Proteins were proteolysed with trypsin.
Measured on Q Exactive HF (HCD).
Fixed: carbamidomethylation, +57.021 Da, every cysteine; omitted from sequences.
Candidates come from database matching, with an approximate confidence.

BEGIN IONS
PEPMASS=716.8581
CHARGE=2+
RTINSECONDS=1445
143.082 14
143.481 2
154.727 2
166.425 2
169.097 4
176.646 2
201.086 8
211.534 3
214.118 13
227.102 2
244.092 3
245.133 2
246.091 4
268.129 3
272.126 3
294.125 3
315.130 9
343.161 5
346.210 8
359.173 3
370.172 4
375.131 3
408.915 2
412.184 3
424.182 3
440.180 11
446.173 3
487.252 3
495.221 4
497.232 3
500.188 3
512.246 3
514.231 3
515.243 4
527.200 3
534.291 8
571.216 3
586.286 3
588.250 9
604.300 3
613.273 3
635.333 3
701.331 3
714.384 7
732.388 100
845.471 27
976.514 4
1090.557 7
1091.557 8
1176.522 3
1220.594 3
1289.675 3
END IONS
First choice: AAAENMIPTSTGAAK (very high, 99%)
Calculated monoisotopic mass: 1431.7028 Da
Precursor error: -0.8 ppm
Matched intensity: 79%
Cleavages seen: 9 of 14
Observed mass: 1431.702 Da
Peak assignments: 143.08 [b2] | 201.09 [internal-AE] | 214.12 [b3] | 244.09 [internal-EN] | 245.13 [internal-MI] | 246.09 [internal-NM] | 272.13 [internal-AAE] | 315.13 [internal-AEN] | 343.16 [b4] | 346.21 [y4] | 359.17 [internal-NMI] | 375.13 [internal-ENM] | 440.18 [b5-NH3] | 446.17 [internal-AENM] | 515.24 [internal-PTSTGA] | 534.29 [y6] | 571.22 [b6-NH3] | 588.25 [b6] | 635.33 [y7] | 701.33 [b7] | 714.38 [y8-H2O] | 732.39 [y8] | 845.47 [y9] | 976.51 [y10] | 1090.56 [y11] | 1091.56 [y11 isotope]